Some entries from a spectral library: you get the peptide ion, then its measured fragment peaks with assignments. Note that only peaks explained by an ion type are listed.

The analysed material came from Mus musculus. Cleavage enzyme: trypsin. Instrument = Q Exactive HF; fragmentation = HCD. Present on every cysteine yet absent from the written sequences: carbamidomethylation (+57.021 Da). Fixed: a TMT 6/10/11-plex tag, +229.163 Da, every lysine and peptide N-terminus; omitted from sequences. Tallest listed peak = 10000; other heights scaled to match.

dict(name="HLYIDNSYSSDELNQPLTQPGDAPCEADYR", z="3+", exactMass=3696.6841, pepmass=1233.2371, ms2=[(338.182,10000,"y2"),(981.409,4099,"y8"),(367.229,3713,"b1"),(1250.510,3506,"y11"),(643.377,3418,"b3"),(480.313,3215,"b2"),(871.488,2216,"b5"),(910.372,2178,"y7"),(756.461,1967,"b4"),(136.076,1876,"imm(Y)"),(230.170,1674,"cleaved tag"),(183.149,1647,"internal PL-CO"),(175.119,1428,"y1"),(985.531,1268,"b6"),(211.144,1259,"internal PL"),(573.197,1185,"internal PCEAD"),(270.108,983,"internal PGD"),(294.181,904,"internal PLT-H2O"),(1689.757,803,"y15"),(1072.561,789,"b7"),(615.382,784,"a3"),(321.156,762,"y2-NH3"),(258.091,755,"internal PC"),(524.246,724,"y4"),(1054.551,698,"b7-H2O"),(245.077,667,"internal DE"),(387.133,647,"internal PCE"),(312.192,635,"internal PLT"),(458.170,624,"internal APCE"),(339.234,578,"a1"),(440.250,545,"internal QPLT"),(1524.716,536,"b11"),(527.780,531,"b7-H2O++"),(341.146,519,"internal PGDA"),(243.109,512,"internal NQ"),(537.287,509,"b7++ 13C"),(197.129,505,"internal LT-H2O"),(1207.629,497,"a8"),(158.092,494,"y1-NH3"),(332.109,478,"internal SDE"),(453.209,469,"y3"),(215.139,449,"internal LT"),(536.785,443,"b7++"),(203.066,433,"internal SD"),(493.269,425,"b6++"),(1361.541,421,"y12-NH3"),(1153.457,409,"y10"),(290.098,406,"internal SSD"),(1479.615,403,"y13"),(272.088,397,"internal SSD-H2O"),(1235.624,396,"b8"),(419.142,393,"internal SSDE"),(251.102,380,"internal SY"),(1322.655,363,"b9"),(436.247,356,"b5++")])
Match confidence: 99%